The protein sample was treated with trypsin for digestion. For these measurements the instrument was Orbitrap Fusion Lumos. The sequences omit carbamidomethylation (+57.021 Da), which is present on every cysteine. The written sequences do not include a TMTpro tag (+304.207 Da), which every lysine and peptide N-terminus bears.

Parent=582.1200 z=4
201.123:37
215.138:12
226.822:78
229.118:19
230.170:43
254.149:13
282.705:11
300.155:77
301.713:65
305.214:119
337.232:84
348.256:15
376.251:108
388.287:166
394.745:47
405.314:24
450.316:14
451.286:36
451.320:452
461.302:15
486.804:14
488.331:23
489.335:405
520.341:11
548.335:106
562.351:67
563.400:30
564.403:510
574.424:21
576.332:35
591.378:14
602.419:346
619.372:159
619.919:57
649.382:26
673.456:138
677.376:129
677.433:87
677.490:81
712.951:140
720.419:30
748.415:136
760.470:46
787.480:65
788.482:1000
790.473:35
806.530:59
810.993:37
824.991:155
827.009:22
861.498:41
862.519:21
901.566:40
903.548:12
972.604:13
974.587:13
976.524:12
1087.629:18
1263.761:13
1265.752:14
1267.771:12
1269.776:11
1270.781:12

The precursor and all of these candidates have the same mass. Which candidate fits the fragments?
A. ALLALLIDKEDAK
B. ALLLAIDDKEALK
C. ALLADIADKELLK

C = ALLADIADKELLK.

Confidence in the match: near certain
Ion assignments:
451.320 → y1
564.403 → y2
282.705 → y2++
677.490 → y3
806.530 → y4
619.919 → y5++
677.433 → y6++
712.951 → y7++
827.009 → y9++
862.519 → y10++
376.251 → b1
489.335 → b2
602.419 → b3
673.456 → b4
788.482 → b5
901.566 → b6
972.604 → b7
1087.629 → b8
760.470 → b9++
824.991 → b10++
348.256 → a1
574.424 → a3
201.123 → internal-DI-CO
229.118 → internal-DI
300.155 → internal-LAD
520.341 → internal-DK-CO
548.335 → internal-DK
562.351 → internal-KE
619.372 → internal-ADK
677.376 → internal-DKE
748.415 → internal-ADKE
305.214 → tag ion